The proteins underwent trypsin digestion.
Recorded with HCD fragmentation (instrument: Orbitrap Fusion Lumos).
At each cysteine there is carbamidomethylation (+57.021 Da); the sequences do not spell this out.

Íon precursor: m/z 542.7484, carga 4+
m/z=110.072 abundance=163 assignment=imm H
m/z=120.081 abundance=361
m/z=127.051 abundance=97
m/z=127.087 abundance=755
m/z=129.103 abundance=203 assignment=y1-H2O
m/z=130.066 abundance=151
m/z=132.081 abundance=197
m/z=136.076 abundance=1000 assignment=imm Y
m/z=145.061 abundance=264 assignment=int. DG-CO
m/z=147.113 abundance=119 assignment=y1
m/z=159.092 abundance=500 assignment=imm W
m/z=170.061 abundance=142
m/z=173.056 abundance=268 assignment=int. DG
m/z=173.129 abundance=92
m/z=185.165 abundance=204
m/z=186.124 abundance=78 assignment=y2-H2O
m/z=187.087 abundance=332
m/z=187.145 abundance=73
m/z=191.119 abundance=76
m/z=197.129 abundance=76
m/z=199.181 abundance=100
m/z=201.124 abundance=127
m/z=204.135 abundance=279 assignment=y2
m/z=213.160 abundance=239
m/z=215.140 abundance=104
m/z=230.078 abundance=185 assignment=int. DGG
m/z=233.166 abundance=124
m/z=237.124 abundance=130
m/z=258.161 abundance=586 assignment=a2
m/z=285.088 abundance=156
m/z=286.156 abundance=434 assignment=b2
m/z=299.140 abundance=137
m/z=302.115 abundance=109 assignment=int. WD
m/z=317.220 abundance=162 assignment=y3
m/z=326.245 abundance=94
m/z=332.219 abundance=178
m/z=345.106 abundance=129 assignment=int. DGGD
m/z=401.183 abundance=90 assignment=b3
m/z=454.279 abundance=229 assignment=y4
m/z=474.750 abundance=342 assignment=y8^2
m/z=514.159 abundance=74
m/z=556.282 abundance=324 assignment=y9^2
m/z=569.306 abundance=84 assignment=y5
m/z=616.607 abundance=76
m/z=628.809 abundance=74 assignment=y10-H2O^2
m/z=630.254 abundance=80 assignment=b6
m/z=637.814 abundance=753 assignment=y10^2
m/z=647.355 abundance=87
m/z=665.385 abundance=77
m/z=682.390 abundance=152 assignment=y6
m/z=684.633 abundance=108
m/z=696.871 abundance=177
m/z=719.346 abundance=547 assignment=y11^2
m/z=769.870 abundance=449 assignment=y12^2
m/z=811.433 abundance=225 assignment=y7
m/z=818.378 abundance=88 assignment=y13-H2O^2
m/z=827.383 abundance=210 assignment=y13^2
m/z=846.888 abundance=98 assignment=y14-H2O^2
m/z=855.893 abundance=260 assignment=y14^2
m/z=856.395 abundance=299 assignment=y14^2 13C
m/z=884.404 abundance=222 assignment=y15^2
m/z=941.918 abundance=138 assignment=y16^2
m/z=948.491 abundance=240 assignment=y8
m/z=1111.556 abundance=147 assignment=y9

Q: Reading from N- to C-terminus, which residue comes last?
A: Residue: lysine (K).

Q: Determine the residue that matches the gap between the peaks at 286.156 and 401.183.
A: The gap is 115.027, which matches aspartate (D), residue mass 115.027.

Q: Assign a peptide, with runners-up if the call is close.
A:
#1 VWDGGDTYYYHELDHLGK 99%